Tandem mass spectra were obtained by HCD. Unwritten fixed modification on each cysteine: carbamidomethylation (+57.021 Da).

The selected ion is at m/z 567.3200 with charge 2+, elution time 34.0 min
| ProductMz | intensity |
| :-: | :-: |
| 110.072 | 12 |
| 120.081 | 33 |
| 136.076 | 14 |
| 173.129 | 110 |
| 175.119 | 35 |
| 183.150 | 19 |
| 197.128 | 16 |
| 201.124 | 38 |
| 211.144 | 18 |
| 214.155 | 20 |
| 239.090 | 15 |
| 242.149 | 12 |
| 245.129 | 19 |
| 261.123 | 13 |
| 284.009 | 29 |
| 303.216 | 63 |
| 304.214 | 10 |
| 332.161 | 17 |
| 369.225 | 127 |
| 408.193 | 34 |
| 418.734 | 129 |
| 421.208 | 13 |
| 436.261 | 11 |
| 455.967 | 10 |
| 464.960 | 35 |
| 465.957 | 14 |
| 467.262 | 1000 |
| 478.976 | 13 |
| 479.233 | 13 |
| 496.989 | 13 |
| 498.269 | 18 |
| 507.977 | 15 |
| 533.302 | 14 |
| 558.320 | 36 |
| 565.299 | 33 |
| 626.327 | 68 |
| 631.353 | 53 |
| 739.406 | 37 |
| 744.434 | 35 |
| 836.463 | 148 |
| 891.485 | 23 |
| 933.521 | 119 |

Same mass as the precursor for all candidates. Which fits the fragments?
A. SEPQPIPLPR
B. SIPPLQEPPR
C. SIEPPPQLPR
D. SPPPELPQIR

B = SIPPLQEPPR. Matched fragment ions of the b and y series: 1 for A, 10 for B, 4 for C and 1 for D.

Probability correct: 0.99
Peaks accounted for: {"467.26": "y8 2+", "836.46": "y7", "418.73": "y7 2+", "369.23": "y3", "933.52": "y8", "173.13": "a2", "626.33": "y5", "201.12": "b2", "739.41": "y6", "558.32": "parent-H2O 2+", "175.12": "y1", "565.30": "internal-PPLQE", "214.16": "internal-LQ-CO", "183.15": "internal-IP-CO", "498.27": "y4", "211.14": "internal-IP", "242.15": "internal-LQ"}